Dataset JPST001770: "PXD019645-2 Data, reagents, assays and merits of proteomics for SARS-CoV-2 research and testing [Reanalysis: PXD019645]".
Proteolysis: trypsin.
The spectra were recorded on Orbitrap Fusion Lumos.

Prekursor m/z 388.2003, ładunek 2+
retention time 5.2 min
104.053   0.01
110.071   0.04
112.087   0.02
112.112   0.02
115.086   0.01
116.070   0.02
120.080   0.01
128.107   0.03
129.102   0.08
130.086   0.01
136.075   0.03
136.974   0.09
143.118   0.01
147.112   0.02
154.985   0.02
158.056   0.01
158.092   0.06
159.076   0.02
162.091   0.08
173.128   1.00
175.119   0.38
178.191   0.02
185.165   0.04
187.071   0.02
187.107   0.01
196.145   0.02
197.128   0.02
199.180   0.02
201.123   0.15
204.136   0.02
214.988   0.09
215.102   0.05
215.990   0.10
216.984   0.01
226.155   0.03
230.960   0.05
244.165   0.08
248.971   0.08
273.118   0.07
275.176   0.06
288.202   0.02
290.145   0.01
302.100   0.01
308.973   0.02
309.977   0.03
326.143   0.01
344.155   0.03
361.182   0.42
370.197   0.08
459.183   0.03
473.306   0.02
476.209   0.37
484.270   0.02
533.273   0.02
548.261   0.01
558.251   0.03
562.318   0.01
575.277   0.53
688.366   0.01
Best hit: SLVDADR [0.99]
Chemical formula: C31H54N10O13; Monoisotopic mass: 774.3872 Da; Matched intensity: 70%; Neutral mass: 774.386 Da; Residues whose order the peaks leave open: none
What each peak is: 112.087 is immonium R-NH3, 158.092 is y1-NH3, 159.076 is int DA-CO, 173.128 is a2, 175.119 is y1, 187.071 is int DA, 187.107 is int VD-CO, 201.123 is b2, 215.102 is int VD, 273.118 is y2-NH3, 290.145 is y2, 302.100 is int DAD, 344.155 is y3-NH3, 361.182 is y3, 459.183 is y4-NH3, 476.209 is y4, 558.251 is y5-NH3, 575.277 is y5, 688.366 is y6